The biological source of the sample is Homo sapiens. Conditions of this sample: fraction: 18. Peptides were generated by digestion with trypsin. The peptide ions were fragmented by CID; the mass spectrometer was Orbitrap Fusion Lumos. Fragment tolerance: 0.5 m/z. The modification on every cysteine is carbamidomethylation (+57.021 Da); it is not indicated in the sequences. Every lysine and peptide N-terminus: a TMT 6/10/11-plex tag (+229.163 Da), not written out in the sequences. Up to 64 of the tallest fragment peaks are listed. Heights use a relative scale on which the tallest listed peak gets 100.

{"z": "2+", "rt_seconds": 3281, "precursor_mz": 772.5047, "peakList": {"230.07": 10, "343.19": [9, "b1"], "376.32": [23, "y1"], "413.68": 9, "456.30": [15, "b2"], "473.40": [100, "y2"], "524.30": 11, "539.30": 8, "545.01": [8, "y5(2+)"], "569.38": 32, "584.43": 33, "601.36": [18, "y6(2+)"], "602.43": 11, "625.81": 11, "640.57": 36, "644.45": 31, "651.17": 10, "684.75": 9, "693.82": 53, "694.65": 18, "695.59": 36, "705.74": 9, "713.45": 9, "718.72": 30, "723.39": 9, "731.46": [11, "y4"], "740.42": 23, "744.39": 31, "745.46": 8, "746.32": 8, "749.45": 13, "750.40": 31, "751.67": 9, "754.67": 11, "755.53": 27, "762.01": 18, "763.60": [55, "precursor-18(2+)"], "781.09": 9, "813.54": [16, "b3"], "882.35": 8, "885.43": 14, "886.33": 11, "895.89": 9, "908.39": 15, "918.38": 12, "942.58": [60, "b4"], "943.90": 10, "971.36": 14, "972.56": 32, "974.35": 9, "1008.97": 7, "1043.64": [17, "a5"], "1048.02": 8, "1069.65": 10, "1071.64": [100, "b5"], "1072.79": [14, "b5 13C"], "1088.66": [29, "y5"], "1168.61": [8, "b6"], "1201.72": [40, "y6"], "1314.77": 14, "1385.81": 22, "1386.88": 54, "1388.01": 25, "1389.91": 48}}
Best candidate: ILKEEPK
Chance of being right: 99%
Competing matches: none found
Formula: C63[13C]12H129N12[15N]3O18; Monoisotopic mass: 1542.9954 Da; Mass error: -0.3 ppm; Bonds covered: 6 of 6; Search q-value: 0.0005; Stretches of unproven order: none